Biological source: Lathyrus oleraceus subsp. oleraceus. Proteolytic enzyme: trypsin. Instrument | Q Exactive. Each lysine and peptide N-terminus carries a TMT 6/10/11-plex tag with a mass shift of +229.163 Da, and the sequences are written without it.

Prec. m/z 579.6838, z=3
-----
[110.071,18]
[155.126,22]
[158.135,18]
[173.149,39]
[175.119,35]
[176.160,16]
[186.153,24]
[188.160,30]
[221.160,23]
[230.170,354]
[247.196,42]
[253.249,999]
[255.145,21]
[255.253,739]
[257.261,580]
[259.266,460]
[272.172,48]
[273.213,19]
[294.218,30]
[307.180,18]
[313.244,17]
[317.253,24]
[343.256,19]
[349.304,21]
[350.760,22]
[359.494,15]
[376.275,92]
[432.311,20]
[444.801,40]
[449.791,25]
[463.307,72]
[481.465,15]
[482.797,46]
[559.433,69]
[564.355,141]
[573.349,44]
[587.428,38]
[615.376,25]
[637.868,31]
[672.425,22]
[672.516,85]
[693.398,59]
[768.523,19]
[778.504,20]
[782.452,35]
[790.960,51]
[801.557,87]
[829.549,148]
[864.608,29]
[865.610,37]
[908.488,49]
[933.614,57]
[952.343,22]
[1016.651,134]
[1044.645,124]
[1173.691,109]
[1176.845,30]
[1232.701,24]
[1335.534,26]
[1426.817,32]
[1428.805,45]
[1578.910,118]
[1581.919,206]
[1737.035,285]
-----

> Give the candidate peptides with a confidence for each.
* KLESQETSK (confidence 99%)

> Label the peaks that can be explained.
230.170 is cleaved tag; 294.218 is b1²⁺; 350.760 is b2²⁺; 376.275 is y1; 449.791 is b4-H2O²⁺; 463.307 is y2; 559.433 is a1; 564.355 is y3; 587.428 is b1; 637.868 is b7²⁺; 672.516 is a2; 693.398 is y4; 801.557 is a3; 829.549 is b3; 908.488 is y6; 1016.651 is a5; 1044.645 is b5; 1173.691 is b6; 1737.035 is p

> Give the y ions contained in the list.
y1, y2, y3, y4 and y6.